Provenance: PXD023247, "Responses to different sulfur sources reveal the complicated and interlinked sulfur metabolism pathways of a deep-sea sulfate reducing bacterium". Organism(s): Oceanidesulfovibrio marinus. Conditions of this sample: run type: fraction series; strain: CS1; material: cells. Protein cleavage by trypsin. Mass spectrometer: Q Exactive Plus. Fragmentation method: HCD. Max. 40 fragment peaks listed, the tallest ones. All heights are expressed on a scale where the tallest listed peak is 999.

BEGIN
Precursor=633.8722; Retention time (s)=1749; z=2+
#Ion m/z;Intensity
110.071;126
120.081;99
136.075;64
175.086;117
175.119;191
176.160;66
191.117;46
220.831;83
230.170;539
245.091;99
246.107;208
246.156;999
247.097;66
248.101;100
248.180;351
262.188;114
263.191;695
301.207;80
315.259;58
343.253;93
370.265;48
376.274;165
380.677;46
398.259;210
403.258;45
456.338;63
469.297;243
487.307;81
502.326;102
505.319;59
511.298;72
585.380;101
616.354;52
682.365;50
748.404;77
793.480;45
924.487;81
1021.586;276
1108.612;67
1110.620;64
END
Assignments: Imm-H = 110.071; y1 = 175.119; intact tag = 230.170; y2 = 246.156; a1 = 315.259; b1 = 343.253; b2 = 456.338; b7^2 = 511.298; b3 = 585.380; y6 = 682.365; b5 = 793.480; y8 = 924.487; b7 = 1021.586
Candidates:
1. [TMT6plex]-ILEHALDAR (near certain)
Formula: C53[13C]4H96N15[15N]O16
Calculated mass: 1265.7295 Da
Mass error: +0.3 ppm
Share of listed intensity explained: 44%
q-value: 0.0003
Observed mass: 1265.730 Da
Residues the ladder does not order: H4-A5, L6-D7